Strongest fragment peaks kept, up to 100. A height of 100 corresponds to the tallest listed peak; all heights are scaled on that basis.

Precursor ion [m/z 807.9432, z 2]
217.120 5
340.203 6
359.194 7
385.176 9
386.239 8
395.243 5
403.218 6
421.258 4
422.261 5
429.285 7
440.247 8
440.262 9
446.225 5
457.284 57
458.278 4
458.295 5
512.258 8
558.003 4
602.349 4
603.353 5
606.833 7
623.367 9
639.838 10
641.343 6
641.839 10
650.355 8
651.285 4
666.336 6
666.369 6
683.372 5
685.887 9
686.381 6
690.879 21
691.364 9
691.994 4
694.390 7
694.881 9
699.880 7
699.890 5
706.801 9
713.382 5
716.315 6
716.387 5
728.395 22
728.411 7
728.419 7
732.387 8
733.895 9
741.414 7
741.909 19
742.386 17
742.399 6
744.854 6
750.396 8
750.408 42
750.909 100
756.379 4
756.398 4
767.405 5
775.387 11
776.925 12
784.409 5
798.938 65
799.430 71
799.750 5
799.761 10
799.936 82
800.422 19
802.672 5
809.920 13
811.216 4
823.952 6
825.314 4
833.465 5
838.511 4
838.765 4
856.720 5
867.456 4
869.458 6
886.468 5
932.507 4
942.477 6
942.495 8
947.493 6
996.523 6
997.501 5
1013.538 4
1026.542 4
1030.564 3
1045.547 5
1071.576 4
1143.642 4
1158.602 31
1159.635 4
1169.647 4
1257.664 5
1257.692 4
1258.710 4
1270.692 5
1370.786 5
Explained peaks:
217.120: y2
403.218: y4
602.349: y6
932.507: y9
1158.602: y11
1257.664: y12
457.284: b4
683.372: b6
784.409: b7
1013.538: b9
606.833: b11++
650.355: b12++
699.880: b13++
750.408: b14++
713.382: y7-NH3
340.203: b3-H2O
440.247: b4-NH3
666.336: b6-NH3
767.405: b7-NH3
867.456: b8-H2O
641.343: b12-H2O++
641.839: b12-NH3++
690.879: b13-H2O++
691.364: b13-NH3++
741.414: b14-H2O++
429.285: a4
798.938: precursor-H2O++
799.430: precursor-NH3++
359.194: internal ASVT
386.239: internal KASV
799.936: precursor-NH3++ 13C
Candidate peptides:
  QTKVPETTQKASVTP - very high
PTMs: none
Matched intensity: 48%

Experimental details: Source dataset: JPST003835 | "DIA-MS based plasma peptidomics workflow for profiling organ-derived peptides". Sampled organism(s): Mus musculus. Endogenous peptide extraction from mouse plasma (6 µL equivalent) and organs (400 µg equivalent); timsTOF HT LC-MS with DDA and DIA acquisition; some liver DDA runs compare precursor charge ranges 1-5 and 2-5. Conditions of this sample: material: liver; extract: endogenous peptide extract. No protease step here; the peptides were measured undigested. Which instrument? timsTOF HT.